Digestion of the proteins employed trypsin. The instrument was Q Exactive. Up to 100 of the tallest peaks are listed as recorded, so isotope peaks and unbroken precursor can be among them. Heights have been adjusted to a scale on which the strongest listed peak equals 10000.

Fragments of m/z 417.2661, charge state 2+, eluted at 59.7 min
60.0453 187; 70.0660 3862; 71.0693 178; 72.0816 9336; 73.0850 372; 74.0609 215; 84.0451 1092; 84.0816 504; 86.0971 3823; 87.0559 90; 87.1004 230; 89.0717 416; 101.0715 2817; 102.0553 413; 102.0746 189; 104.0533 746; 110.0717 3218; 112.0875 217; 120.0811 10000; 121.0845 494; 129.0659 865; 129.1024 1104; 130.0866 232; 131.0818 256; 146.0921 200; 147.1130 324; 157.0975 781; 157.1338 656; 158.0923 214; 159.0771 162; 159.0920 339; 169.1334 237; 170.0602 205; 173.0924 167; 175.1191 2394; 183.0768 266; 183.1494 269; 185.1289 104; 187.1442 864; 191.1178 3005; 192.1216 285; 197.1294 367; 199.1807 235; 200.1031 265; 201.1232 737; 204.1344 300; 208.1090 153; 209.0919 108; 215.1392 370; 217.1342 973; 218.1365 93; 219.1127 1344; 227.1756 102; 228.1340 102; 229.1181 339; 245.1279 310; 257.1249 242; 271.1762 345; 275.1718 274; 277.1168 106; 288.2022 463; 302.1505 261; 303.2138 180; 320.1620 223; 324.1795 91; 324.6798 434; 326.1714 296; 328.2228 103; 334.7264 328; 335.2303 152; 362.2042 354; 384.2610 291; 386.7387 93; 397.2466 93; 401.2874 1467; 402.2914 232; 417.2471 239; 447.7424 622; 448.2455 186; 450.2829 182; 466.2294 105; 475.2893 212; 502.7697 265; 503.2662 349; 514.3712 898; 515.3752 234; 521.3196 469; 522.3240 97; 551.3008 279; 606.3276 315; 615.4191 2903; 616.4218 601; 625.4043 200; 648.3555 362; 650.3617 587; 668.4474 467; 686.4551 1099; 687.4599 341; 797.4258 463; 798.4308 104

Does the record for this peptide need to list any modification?
None to report.

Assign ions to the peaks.
175.1191 y1, 288.2022 y2, 401.2874 y3, 514.3712 y4, 615.4191 y5, 686.4551 y6, 219.1127 b2, 320.1620 b3, 158.0923 y1-NH3, 271.1762 y2-NH3, 384.2610 y3-NH3, 668.4474 y6-H2O, 334.7264 y6-H2O++, 302.1505 b3-H2O, 191.1178 a2, 173.0924 int(AT), 187.1442 int(TI-CO), 197.1294 int(TI-H2O), 199.1807 int(IL-CO), 215.1392 int(TI), 227.1756 int(IL), 328.2228 int(TIL), 74.0609 immonium T, 86.0971 immonium L/I, 112.0875 immonium R-NH3, 120.0811 immonium F, 87.1004 immonium L/I isotope, 121.0845 immonium F isotope, 192.1216 a2 isotope, 335.2303 y6-H2O++ isotope, 402.2914 y3 isotope, 515.3752 y4 isotope, 616.4218 y5 isotope, 687.4599 y6 isotope

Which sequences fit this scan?
FATILLR
Match confidence: firm

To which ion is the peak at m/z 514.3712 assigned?
The m/z 514.3712 peak is y4, meaning the last 4 residues (ILLR), charge 1+.